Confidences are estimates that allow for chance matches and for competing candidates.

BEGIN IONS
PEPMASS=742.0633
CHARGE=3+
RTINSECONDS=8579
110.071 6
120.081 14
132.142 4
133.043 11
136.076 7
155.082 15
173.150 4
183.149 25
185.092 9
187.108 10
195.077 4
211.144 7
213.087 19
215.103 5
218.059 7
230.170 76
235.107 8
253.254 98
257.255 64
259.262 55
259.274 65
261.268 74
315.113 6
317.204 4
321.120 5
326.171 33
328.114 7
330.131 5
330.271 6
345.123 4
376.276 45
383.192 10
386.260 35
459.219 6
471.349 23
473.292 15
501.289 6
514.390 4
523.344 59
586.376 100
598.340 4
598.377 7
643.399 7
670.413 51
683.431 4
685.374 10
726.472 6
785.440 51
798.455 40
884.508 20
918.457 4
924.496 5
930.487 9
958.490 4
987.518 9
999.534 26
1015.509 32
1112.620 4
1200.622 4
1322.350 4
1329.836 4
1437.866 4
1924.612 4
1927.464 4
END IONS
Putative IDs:
1) LK[TMT6plex]DPDC[Carbamidomethyl]GPLDVDFFK[TMT6plex], probability 0.99
Molecular formula: C96[13C]8H160N20[15N]2O29S
Error: +1.3 ppm
Backbone bonds with an ion: 13 of 14
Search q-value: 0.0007
Protein match: Calpain, invertebrate (MGAL_10B085742, A0A8B6BV54)
Position in protein: 340-354
Species: Mytilus galloprovincialis
Measured neutral mass: 2223.168 Da
Ion assignments: 120.081: Imm-F | 133.043: Imm-C(cam) | 230.170: cleaved tag | 315.113: internal-C[Carbamidomethyl]GP | 326.171: internal-PLD | 328.114: internal-DPD | 330.131: internal-DVD | 376.276: y1 | 383.192: internal-GPLD | 471.349: b2 | 523.344: y2 | 586.376: b3 | 670.413: y3 | 683.431: b4 | 685.374: internal-K[TMT6plex]DPD | 785.440: y4 | 798.455: b5 | 884.508: y5 | 930.487: a6 | 958.490: b6 | 987.518: a7 | 999.534: y6 | 1015.509: b7 | 1112.620: y7

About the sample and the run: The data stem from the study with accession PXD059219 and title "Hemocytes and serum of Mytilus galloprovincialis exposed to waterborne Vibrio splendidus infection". In terms of species, the sample is from Mytilus galloprovincialis. Experimental condition: run type: fraction series; material: hemocytes; tmt mix: 5 control and 5 Vibrio splendidus infected pools; fraction: high pH fraction 5. Proteolytic enzyme: trypsin. Mass spectrometer: LTQ Orbitrap Elite.